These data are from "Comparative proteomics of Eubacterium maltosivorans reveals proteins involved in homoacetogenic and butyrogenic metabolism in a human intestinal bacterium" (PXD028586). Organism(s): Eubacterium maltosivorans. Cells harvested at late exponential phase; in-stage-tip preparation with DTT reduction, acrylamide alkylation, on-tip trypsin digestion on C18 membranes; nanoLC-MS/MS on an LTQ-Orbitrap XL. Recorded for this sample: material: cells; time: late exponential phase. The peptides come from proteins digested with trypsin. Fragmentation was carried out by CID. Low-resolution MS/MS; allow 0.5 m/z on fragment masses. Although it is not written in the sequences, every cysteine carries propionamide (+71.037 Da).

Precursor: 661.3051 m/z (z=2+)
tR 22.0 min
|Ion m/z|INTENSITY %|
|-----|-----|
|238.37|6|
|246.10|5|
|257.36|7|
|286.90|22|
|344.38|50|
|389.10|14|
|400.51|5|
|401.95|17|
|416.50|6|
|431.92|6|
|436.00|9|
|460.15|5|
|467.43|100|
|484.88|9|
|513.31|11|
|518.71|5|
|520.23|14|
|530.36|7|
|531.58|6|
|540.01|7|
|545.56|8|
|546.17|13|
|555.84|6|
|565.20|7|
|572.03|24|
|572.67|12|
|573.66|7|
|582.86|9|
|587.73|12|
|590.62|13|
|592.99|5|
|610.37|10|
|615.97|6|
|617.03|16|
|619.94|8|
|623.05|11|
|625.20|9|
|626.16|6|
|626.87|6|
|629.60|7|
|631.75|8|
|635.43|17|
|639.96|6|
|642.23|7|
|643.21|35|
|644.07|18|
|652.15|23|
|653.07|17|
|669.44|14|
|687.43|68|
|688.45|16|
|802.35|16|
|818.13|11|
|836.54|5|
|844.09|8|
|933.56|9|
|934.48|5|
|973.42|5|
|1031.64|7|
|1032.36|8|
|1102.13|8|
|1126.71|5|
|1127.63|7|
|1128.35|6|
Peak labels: y5 = 687.43, y5++ = 344.38, y6 +N[Deamidated] = 802.35, y6++ = 401.95, y7 +M = 933.56, y7++ = 467.43, b3 +CVD = 389.10, b4 +M = 520.23, b5 +N[Deamidated] = 635.43, y5-H2O = 669.44, y8-NH3 = 1031.64, a2 = 246.10, prec-H2O++ = 652.15, y5 iso1 = 688.45, y7 iso1 = 934.48
Candidates, best first: {"CVDMN[Deamidated]DRQLR": "98%"}
Cleavages seen: 3 of 9
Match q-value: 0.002
Precursor neutral mass: 1320.596 Da
Stretches of unproven order: C1-D3, D6-R10